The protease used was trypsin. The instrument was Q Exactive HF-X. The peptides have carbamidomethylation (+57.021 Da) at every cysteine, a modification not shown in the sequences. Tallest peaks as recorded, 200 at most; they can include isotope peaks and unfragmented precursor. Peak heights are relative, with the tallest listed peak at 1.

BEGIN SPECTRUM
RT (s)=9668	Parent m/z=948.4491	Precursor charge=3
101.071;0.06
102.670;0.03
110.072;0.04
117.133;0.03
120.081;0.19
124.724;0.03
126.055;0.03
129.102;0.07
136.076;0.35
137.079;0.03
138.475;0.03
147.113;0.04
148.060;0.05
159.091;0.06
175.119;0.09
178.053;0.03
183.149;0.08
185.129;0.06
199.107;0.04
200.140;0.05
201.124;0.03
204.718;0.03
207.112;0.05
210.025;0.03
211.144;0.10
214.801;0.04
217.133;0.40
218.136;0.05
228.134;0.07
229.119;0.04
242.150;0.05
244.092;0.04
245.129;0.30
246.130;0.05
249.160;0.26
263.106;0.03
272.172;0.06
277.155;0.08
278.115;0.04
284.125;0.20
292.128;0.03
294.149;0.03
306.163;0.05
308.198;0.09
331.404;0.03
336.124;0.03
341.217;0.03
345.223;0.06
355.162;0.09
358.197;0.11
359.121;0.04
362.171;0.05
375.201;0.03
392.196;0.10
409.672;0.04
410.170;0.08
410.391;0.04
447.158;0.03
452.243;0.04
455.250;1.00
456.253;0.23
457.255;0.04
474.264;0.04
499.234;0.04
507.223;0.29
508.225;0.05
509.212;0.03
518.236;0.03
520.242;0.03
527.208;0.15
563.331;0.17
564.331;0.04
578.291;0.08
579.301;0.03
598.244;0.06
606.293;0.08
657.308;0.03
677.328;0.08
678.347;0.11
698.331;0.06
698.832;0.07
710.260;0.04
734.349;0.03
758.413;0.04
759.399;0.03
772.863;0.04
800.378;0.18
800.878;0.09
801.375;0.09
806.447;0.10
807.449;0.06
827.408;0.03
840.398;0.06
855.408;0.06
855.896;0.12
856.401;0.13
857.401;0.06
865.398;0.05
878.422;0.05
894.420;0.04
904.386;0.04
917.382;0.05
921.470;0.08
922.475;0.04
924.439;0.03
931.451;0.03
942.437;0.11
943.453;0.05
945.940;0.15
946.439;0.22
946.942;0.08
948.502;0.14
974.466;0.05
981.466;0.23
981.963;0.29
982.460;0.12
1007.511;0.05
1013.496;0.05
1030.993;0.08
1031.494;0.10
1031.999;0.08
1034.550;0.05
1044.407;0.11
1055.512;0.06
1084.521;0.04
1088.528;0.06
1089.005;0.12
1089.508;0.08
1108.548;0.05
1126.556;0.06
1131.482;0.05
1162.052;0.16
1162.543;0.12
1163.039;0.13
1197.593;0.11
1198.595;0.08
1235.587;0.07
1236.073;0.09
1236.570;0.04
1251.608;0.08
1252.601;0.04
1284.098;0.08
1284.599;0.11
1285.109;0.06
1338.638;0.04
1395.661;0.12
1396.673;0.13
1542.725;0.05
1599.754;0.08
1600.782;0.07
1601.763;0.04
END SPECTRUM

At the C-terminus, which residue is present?
R (arginine).

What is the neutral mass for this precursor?
A neutral mass of 2842.325 Da follows from (m/z − 1.00728) × 3.

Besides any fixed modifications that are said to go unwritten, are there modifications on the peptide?
No modifications to list.

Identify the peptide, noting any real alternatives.
1) LYPFFDVAYQGFGSGCIDKDAFGLR - almost certain

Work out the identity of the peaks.
Q immonium = 101.071; F immonium = 120.081; Y immonium = 136.076; Y immonium 13C = 137.079; y1 = 175.119; a2 = 249.160; b2 = 277.155; int FGS = 292.128; y3 = 345.223; int FDV = 362.171; int PFF = 392.196; int FFD = 410.170; y8-H2O++ = 452.243; int PFFD = 507.223; int PFFD 13C = 508.225; y5 = 563.331; y5 13C = 564.331; int PFFDV = 606.293; int PFFDVA = 677.328; y6 = 678.347; y13++ = 698.331; y13++ 13C = 698.832; y15++ = 800.378; y15++ 13C = 800.878; y15++ 13C2 = 801.375; y7 = 806.447; y7 13C = 807.449; y16-H2O++ = 855.408; y16-NH3++ = 855.896; y23+++ = 856.401; y8 = 921.470; y8 13C = 922.475; parent-H2O+++ = 942.437; y17++ = 945.940; y17++ 13C = 946.439; y17++ 13C2 = 946.942; y18++ = 981.466; y18++ 13C = 981.963; y18++ 13C2 = 982.460; y19++ = 1030.993; y19++ 13C = 1031.494; y19++ 13C2 = 1031.999; y9 = 1034.550; y20++ = 1088.528; y21++ = 1162.052; y22++ = 1235.587; y11 = 1251.608; y11 13C = 1252.601; y23++ = 1284.098; y23++ 13C = 1284.599; y23++ 13C2 = 1285.109; y12 = 1338.638; y13 = 1395.661; y13 13C = 1396.673; y14 = 1542.725; y15 = 1599.754